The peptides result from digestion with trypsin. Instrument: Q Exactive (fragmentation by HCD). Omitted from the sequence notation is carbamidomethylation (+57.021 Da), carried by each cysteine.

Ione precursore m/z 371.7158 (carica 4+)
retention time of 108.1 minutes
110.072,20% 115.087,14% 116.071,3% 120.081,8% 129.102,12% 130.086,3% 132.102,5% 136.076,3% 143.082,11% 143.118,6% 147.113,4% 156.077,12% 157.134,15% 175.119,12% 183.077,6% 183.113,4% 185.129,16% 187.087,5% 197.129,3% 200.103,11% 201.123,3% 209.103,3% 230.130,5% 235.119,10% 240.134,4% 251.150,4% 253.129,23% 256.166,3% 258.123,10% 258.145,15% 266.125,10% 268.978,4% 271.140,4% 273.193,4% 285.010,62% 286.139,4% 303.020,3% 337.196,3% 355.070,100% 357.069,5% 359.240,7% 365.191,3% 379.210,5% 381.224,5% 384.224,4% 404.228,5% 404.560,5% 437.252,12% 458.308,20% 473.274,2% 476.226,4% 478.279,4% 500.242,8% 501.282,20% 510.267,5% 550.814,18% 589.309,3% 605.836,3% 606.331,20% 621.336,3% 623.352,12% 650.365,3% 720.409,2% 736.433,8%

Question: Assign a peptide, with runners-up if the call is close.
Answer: LAAQVGAHLLEKPH
Certainty: 99%

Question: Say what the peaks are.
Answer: y2 253.129; y5-NH3 606.331; immonium H 110.072; y9 2+ 501.282; y10 2+ 550.814; b2 185.129; a2 157.134; y5 623.352; y1 156.077; y7 2+ 437.252; y2-H2O 235.119; internal GAH 266.125; y6 736.433; y4 510.267; internal GAHL 379.210; y3 381.224; internal AAQ 271.140; b4 384.224; y11-H2O 2+ 605.836; b3 256.166; internal VGAH 365.191; y12 2+ 650.365

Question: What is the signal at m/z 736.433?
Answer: The ion y6 gives the peak at m/z 736.433; it corresponds to the last 6 residues (LLEKPH), charge 1+.

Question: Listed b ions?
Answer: b2, b3 and b4.

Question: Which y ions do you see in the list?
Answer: y1, y2, y3, y4, y5, y6, y7, y9, y10 and y12.

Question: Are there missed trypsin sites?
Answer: Count: 0.